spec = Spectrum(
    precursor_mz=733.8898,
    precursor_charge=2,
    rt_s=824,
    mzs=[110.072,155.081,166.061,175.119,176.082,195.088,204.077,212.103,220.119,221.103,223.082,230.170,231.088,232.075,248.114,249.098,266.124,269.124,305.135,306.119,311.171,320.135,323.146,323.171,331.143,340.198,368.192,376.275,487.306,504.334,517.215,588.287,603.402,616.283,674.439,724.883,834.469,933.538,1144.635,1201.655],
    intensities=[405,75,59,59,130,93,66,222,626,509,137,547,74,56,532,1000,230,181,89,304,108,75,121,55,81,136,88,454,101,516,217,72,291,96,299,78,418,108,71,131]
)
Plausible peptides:
#1 QHGPNVC[+57.0215]AVQK[+229.1629]: 0.99
PTMs: carbamidomethylation on C7 and a TMT 6/10/11-plex tag on K11
Formula: C59[13C]4H104N19[15N]O18S
Calculated monoisotopic mass: 1465.7663 Da
Precursor mass error: -0.8 ppm
Bonds covered: 8 of 10
Protein match: Transforming growth factor-beta-induced protein ig-h3 (TGFBI, Q15582)
Protein's organism: Homo sapiens
Stretches of unproven order: Q1-H2, P4-N5
Fragment annotation:
110.072  immonium H
155.081  internal GP
195.088  internal HG
212.103  internal PN
230.170  cleaved tag
232.075  internal C[+57.0215]A
248.114  b2-H2O
249.098  b2-NH3
266.124  b2
269.124  internal GPN
305.135  b3-H2O
306.119  b3-NH3
311.171  internal PNV
323.146  b3
331.143  internal VC[+57.0215]A
368.192  internal GPNV
376.275  y1
487.306  y2-NH3
504.334  y2
517.215  b5-NH3
603.402  y3
616.283  b6-NH3
674.439  y4
724.883  p-H2O 2+
834.469  y5
933.538  y6
1144.635  y8
1201.655  y9

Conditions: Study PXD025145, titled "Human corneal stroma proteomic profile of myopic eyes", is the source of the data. The sample was taken from Homo sapiens. The sample: run type: fraction series; material: corneal stroma tissue (surgical lenticule); clinical group: myopia; tmt channels: low myopia (3 pools) and high myopia (3 pools); fraction: fraction 2. Digest: trypsin. The instrument was Q Exactive, and the fragmentation method was HCD.